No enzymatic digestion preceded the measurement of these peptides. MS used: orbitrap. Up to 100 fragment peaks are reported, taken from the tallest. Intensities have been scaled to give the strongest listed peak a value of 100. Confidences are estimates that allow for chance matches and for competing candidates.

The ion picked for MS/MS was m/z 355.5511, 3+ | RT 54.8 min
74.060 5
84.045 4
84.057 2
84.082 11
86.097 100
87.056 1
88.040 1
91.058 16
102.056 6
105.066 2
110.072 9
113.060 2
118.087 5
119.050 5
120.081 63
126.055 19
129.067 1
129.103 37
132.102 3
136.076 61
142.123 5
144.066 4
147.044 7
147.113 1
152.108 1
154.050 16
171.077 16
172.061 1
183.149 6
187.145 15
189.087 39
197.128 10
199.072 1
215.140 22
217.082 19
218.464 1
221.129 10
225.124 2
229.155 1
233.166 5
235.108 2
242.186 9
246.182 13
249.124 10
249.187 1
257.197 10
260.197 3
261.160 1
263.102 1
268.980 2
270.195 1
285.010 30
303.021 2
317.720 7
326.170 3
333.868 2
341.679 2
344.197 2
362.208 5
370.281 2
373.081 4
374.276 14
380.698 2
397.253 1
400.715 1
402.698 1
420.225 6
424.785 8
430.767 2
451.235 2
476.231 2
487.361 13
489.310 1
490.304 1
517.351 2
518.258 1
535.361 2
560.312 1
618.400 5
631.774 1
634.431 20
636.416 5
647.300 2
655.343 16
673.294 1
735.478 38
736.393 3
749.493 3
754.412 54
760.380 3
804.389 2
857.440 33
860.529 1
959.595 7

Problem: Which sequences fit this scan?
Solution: SEITFIKKV, probability 99%

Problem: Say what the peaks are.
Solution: 74.060 [Imm-T] | 84.045 [Imm-E-H2O] | 84.082 [Imm-K-NH3] | 86.097 [Imm-L/I] | 102.056 [Imm-E] | 118.087 [y1] | 120.081 [Imm-F] | 189.087 [a2] | 199.072 [b2-H2O] | 217.082 [b2] | 229.155 [y2-NH3] | 246.182 [y2] | 317.720 [y5(2+)] | 344.197 [ITF-H2O internal] | 362.208 [ITF internal] | 370.281 [IKK internal] | 374.276 [y3] | 424.785 [y7(2+)] | 487.361 [y4] | 489.310 [y8(2+)] | 490.304 [TFIK internal] | 517.351 [FIKK internal] | 634.431 [y5] | 735.478 [y6] | 959.595 [y8-H2O]

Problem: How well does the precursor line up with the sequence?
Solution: By calculation the m/z is 355.5499, which means an error of +3.5 ppm.

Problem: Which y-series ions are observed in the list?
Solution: y1, y2, y3, y4, y5, y6, y7 and y8.